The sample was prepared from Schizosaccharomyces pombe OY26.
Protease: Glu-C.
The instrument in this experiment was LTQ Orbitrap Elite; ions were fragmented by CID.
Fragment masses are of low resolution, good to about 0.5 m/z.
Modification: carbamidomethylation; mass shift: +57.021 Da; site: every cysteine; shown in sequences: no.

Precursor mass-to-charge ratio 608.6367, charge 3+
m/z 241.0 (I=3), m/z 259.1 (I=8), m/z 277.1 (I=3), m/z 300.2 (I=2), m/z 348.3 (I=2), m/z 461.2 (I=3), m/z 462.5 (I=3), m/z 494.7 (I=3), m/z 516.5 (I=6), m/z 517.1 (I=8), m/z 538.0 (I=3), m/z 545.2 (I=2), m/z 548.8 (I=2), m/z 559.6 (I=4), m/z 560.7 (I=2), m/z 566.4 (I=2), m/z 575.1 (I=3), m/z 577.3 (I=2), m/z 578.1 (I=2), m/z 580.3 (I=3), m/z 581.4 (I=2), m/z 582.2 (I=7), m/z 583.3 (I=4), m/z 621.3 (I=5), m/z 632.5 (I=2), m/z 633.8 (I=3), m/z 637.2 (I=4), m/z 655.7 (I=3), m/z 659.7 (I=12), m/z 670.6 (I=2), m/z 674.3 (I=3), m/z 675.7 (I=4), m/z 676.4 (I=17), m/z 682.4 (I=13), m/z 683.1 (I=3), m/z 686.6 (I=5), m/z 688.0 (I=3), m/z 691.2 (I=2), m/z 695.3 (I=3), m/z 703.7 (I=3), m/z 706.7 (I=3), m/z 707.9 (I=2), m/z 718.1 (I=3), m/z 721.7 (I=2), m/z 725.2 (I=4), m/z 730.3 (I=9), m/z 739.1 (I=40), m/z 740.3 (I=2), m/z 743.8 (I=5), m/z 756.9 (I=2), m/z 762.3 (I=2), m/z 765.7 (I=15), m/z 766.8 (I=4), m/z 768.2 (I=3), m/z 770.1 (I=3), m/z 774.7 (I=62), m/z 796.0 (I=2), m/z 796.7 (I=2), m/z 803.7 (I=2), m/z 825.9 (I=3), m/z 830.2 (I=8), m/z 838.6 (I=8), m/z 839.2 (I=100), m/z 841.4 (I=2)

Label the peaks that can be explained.
y2 = 277.1, y4 = 461.2, y5 = 621.3, b12++ = 682.4, b13++ = 739.1, b14++ = 774.7, b15++ = 839.2, y2-H2O = 259.1, b14-H2O++ = 765.7, b15-H2O++ = 830.2, b13-H2O++ or b13-NH3++ = 730.3

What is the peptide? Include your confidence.
AAFRNVKSISECLAEE 0.99

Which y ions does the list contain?
y2, y4 and y5.

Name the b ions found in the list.
b12, b13, b14 and b15.

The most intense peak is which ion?
That's b15++ at m/z 839.2, in other words the first 15 residues (AAFRNVKSISECLAE), charge 2+.